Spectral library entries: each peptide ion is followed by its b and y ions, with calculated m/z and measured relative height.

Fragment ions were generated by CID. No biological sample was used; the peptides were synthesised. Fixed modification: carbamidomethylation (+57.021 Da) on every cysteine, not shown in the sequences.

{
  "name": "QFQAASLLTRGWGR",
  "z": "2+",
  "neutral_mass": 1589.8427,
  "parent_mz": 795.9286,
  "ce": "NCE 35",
  "msms": [[475.230, 100, "b4"], [475.241, 100, "y4"], [1116.616, 72, "b10"], [1116.627, 72, "y10"], [1416.738, 61, "b13"], [658.365, 59, "y12++"], [732.390, 55, "y6"], [731.899, 55, "y13++"], [708.873, 37, "b13++"], [594.336, 36, "y11++"], [404.193, 29, "b3"], [746.383, 29, "b7"], [631.342, 29, "y5"], [418.220, 27, "y3"], [1045.590, 24, "y9"], [845.474, 23, "y7"], [523.299, 23, "y9++"], [276.134, 18, "b2"], [1173.637, 17, "b11"], [680.362, 16, "b12++"], [1187.664, 14, "y11"], [958.558, 13, "y8"], [1315.723, 12, "y12"], [1359.717, 12, "b12"], [587.322, 11, "b11++"], [558.812, 10, "b10++"], [558.817, 10, "y10++"], [633.299, 10, "b6"], [960.515, 10, "b9"], [859.467, 9, "b8"], [232.140, 9, "y2"], [546.267, 7, "b5"], [479.783, 6, "y8++"], [423.241, 5, "y7++"], [1462.791, 3, "y13"]]
}

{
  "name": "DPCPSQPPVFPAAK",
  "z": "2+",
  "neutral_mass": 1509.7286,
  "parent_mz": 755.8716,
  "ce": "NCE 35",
  "msms": [[826.482, 100, "y8"], [649.832, 62, "y12++"], [1138.625, 51, "y11"], [685.261, 43, "b6"], [373.118, 16, "b3"], [1125.503, 16, "b10"], [386.240, 15, "y4"], [533.308, 11, "y5"], [569.816, 9, "y11++"], [978.435, 9, "b9"], [698.358, 7, "y13++"], [729.429, 5, "y7"], [1041.573, 4, "y10"], [954.541, 4, "y9"], [1364.630, 3, "b13"], [557.202, 3, "b5"], [1298.656, 2, "y12"], [413.745, 2, "y8++"], [289.187, 1, "y3"], [1293.593, 1, "b12"], [632.377, 1, "y6"], [782.314, 1, "b7"], [470.170, 1, "b4"], [1222.556, 1, "b11"], [521.290, 1, "y10++"], [218.150, 1, "y2"], [365.218, 1, "y7++"], [477.774, 1, "y9++"], [213.087, 1, "b2"], [879.367, 1, "b8"]]
}

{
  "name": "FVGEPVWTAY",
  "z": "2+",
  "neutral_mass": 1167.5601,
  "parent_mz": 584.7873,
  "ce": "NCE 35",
  "msms": [[987.493, 100, "b9"], [815.409, 97, "b7"], [736.366, 79, "y6"], [433.208, 54, "b4"], [629.329, 53, "b6"], [354.166, 50, "y3"], [540.245, 46, "y4"], [182.081, 37, "y1"], [916.456, 17, "b8"], [253.118, 11, "y2"], [247.144, 8, "b2"], [530.261, 5, "b5"], [922.430, 3, "y8"], [304.166, 2, "b3"], [639.314, 2, "y5"], [865.409, 1, "y7"]]
}

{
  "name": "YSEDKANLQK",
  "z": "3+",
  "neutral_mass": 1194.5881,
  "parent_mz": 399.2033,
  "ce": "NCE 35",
  "msms": [[516.770, 100, "y9++"], [473.254, 50, "y8++"], [251.103, 13, "b2"], [408.732, 11, "y7++"], [351.219, 3, "y6++"], [502.298, 2, "y4"], [573.336, 2, "y5"], [525.249, 1, "b9++"], [147.113, 1, "y1"], [495.172, 1, "b4"], [287.171, 1, "y5++"], [623.267, 1, "b5"], [275.171, 1, "y2"], [347.656, 1, "b6++"], [380.145, 1, "b3"], [461.219, 1, "b8++"], [701.430, 1, "y6"], [921.431, 1, "b8"], [694.304, 1, "b6"], [816.457, 1, "y7"], [808.347, 1, "b7"], [138.089, 1, "y2++"], [404.677, 1, "b7++"]]
}

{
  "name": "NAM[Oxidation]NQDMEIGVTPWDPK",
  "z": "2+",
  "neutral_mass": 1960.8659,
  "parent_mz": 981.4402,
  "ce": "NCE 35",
  "msms": [[743.372, 100, "y6"], [642.325, 87, "y5"], [899.462, 66, "y8"], [1219.508, 49, "b11"], [1320.556, 45, "b12"], [1718.715, 33, "b15"], [1063.418, 29, "b9"], [1012.546, 24, "y9"], [950.334, 12, "b8"], [1387.656, 11, "y12"], [1141.589, 11, "y10"], [842.441, 9, "y7"], [1272.629, 9, "y11"], [1603.688, 7, "b14"], [888.900, 7, "y15++"], [1629.758, 5, "y14"], [359.193, 5, "y3"], [575.224, 5, "b5"], [690.251, 5, "b6"], [924.419, 4, "y16++"], [1120.440, 4, "b10"], [821.292, 4, "b7"], [1515.715, 2, "y13"], [545.272, 2, "y4"], [333.123, 2, "b3"], [447.166, 1, "b4"], [815.383, 1, "y14++"], [758.361, 1, "y13++"], [694.332, 1, "y12++"], [1417.609, 1, "b13"], [571.298, 1, "y10++"], [1815.768, 1, "b16"]]
}

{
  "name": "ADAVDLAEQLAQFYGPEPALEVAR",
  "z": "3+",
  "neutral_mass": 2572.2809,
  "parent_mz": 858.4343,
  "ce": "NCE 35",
  "msms": [[830.938, 100, "y15++"], [981.536, 36, "y9"], [1038.558, 33, "y10"], [755.441, 29, "y7"], [785.368, 21, "b8"], [774.396, 20, "y14++"], [1097.547, 19, "b11"], [1026.510, 18, "b10"], [519.783, 17, "y10++"], [959.489, 16, "y17++"], [491.272, 16, "y9++"], [658.388, 15, "y6"], [656.325, 15, "b7"], [1225.606, 13, "b12"], [1201.621, 13, "y11"], [913.426, 12, "b9"], [585.288, 12, "b6"], [1051.549, 11, "y19++"], [995.007, 11, "y18++"], [1592.759, 10, "b15"], [1535.738, 10, "b14"], [1251.629, 9, "y23++"], [587.351, 9, "y5"], [1372.674, 8, "b13"], [894.968, 8, "y16++"], [884.484, 8, "y8"], [474.267, 7, "y4"], [472.204, 7, "b5"], [378.224, 6, "y7++"], [1158.597, 5, "y21++"], [345.224, 5, "y3"], [601.314, 5, "y11++"], [357.177, 5, "b4"], [1348.690, 3, "y12"], [1194.116, 3, "y22++"], [294.179, 3, "y5++"], [258.108, 2, "b3"], [1818.854, 1, "b17"], [1986.944, 1, "b19"]]
}

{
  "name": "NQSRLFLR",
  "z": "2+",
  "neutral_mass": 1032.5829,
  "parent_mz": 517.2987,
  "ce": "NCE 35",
  "msms": [[859.478, 100, "b7"], [548.355, 54, "y4"], [175.119, 49, "y1"], [746.394, 42, "b6"], [435.271, 41, "y3"], [486.242, 41, "b4"], [288.203, 20, "y2"], [396.248, 14, "y6++"], [460.277, 13, "y7++"], [243.109, 13, "b2"], [599.326, 12, "b5"], [430.243, 5, "b7++"], [791.489, 5, "y6"], [352.732, 4, "y5++"], [330.141, 4, "b3"], [373.701, 3, "b6++"], [704.457, 2, "y5"], [274.681, 1, "y4++"], [919.547, 1, "y7"]]
}

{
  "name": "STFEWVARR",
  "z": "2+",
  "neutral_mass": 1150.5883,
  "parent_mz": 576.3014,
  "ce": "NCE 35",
  "msms": [[344.206, 100, "y5++"], [977.484, 69, "b8"], [175.119, 27, "y1"], [482.262, 24, "y7++"], [465.198, 19, "b4"], [402.257, 16, "y3"], [687.405, 14, "y5"], [532.785, 13, "y8++"], [501.326, 13, "y4"], [336.155, 11, "b3"], [408.727, 9, "y6++"], [651.277, 9, "b5"], [816.448, 6, "y6"], [750.346, 5, "b6"], [189.087, 4, "b2"], [331.220, 3, "y2"], [821.383, 2, "b7"], [489.246, 2, "b8++"], [963.516, 2, "y7"], [251.166, 1, "y4++"], [1064.564, 1, "y8"]]
}

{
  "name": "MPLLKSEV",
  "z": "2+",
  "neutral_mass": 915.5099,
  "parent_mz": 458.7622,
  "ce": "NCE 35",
  "msms": [[393.242, 100, "y7++"], [785.477, 53, "y7"], [688.424, 37, "y6"], [575.340, 18, "y5"], [342.185, 16, "b3"], [344.716, 10, "y6++"], [400.223, 10, "b7++"], [229.101, 8, "b2"], [799.438, 7, "b7"], [583.364, 4, "b5"], [334.161, 2, "y3"], [670.396, 2, "b6"], [462.256, 1, "y4"], [335.701, 1, "b6++"], [247.129, 1, "y2"], [288.174, 1, "y5++"], [231.632, 1, "y4++"], [292.185, 1, "b5++"]]
}

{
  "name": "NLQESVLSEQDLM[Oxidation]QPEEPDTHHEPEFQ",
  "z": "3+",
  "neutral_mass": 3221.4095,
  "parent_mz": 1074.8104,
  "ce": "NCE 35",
  "msms": [[796.337, 100, "y13++"], [1176.490, 42, "y19++"], [1047.939, 33, "y17++"], [618.768, 26, "y10++"], [1111.968, 23, "y18++"], [1631.758, 23, "b14"], [990.426, 20, "y16++"], [933.884, 20, "y15++"], [860.366, 15, "y14++"], [784.420, 13, "b7"], [671.336, 10, "b6"], [1236.528, 10, "y10"], [485.235, 8, "b4"], [1986.896, 8, "b17"], [1503.700, 7, "b13"], [683.289, 6, "y11++"], [786.342, 6, "y6"], [1352.096, 6, "b23++"], [871.452, 6, "b8"], [520.240, 6, "y4"], [1243.580, 5, "b11"], [1000.495, 5, "b9"], [747.810, 4, "y12++"], [1128.553, 4, "b10"], [356.193, 4, "b3"], [1356.664, 4, "b12"], [572.267, 3, "b5"], [1024.448, 3, "y8"], [1591.666, 3, "y13"], [1365.571, 2, "y11"], [1857.854, 2, "b16"], [649.283, 1, "y5"], [1287.574, 1, "b22++"], [1219.045, 1, "b21++"], [923.401, 1, "y7"], [1400.622, 1, "b24++"], [1979.844, 1, "y16"], [570.241, 1, "y9++"], [1139.475, 1, "y9"], [1719.724, 1, "y14"], [423.187, 1, "y3"], [1728.811, 1, "b15"], [462.204, 1, "y7++"], [393.674, 1, "y6++"]]
}

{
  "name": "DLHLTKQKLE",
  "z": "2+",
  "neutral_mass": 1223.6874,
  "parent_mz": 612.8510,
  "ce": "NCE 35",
  "msms": [[539.324, 100, "b9++"], [498.795, 47, "y8++"], [555.338, 40, "y9++"], [746.441, 35, "y6"], [366.177, 31, "b3"], [859.525, 28, "y7"], [482.782, 21, "b8++"], [479.261, 15, "b4"], [964.557, 11, "b8"], [580.309, 10, "b5"], [645.393, 10, "y5"], [836.462, 7, "b7"], [261.145, 7, "y2"], [517.298, 6, "y4"], [389.239, 6, "y3"], [708.404, 5, "b6"], [996.584, 2, "y8"], [1077.641, 2, "b9"], [430.266, 1, "y7++"], [229.118, 1, "b2"], [418.735, 1, "b7++"], [323.200, 1, "y5++"]]
}

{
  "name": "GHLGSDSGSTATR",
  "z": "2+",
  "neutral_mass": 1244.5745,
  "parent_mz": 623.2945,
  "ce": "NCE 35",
  "msms": [[938.417, 100, "y10"], [1051.501, 82, "y11"], [308.172, 32, "b3"], [195.088, 27, "b2"], [679.337, 26, "y7"], [881.396, 16, "y9"], [794.364, 14, "y8"], [567.252, 13, "b6"], [592.305, 9, "y6"], [594.784, 8, "y12++"], [365.193, 6, "b4"], [452.225, 5, "b5"], [654.284, 5, "b7"], [535.283, 3, "y5"], [526.254, 3, "y11++"], [970.422, 3, "b11"], [448.251, 3, "y4"], [711.306, 2, "b8"], [1071.470, 2, "b12"], [798.338, 2, "b9"], [347.204, 2, "y3"], [276.167, 1, "y2"], [899.385, 1, "b10"], [536.239, 1, "b12++"], [441.202, 1, "y9++"], [399.672, 1, "b9++"], [356.156, 1, "b8++"], [485.715, 1, "b11++"], [175.119, 1, "y1"], [284.130, 1, "b6++"], [340.172, 1, "y7++"]]
}